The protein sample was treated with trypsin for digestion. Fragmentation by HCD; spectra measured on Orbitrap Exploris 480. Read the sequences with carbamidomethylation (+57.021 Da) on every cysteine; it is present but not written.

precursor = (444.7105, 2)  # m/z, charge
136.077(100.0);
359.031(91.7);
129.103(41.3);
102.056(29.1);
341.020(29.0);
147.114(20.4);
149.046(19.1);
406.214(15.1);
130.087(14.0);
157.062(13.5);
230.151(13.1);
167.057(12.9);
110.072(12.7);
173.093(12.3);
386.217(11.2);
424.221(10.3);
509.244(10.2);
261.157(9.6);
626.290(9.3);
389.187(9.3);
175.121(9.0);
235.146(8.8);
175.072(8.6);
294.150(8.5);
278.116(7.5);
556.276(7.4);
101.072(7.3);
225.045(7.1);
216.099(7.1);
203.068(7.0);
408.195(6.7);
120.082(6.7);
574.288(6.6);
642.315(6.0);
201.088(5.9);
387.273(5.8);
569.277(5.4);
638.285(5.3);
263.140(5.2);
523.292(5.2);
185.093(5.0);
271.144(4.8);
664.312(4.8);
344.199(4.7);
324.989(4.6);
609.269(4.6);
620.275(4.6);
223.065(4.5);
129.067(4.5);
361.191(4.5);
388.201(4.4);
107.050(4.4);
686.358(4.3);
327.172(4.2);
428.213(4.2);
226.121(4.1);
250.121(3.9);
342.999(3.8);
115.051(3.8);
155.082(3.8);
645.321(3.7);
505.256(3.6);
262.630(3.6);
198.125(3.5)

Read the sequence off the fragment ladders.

The precursor ion (m/z 444.7105, charge 2+) has a neutral mass of 887.406 Da.

y ladder, starting at 19.018 for water plus a proton, read from the C-terminus:
y1 147.114: +128.096 = K
y2 261.157: +114.043 = N
y3 424.221: +163.064 = Y
y4 523.292: +99.071 = V
y5 686.358: +163.066 = Y
Whole peptide (MH+) minus the last y ion: 202.06 = a gap that may be D + S (this step gives no order)

Result: [202.06 Da]YVYNK, incomplete where a mass is shown.

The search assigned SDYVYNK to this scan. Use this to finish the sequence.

Gap 202.06 -> SD (202.059)
Total: 887.402 Da calculated, 887.406 Da from the precursor.

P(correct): 99%
Explained peaks: [(129.103, "y1-H2O"), (130.087, "y1-NH3"), (136.077, "imm. Y"), (147.114, "y1"), (175.072, "a2"), (203.068, "b2"), (261.157, "y2"), (424.221, "y3"), (523.292, "y4"), (686.358, "y5")]
Looks chimeric with: KYNYGAETNM[Oxidation]K, charge 3, m/z 445.54; its peaks: y2 294.150, b3 406.214, y3 408.195, y4 509.244, b4 569.277, y5 638.285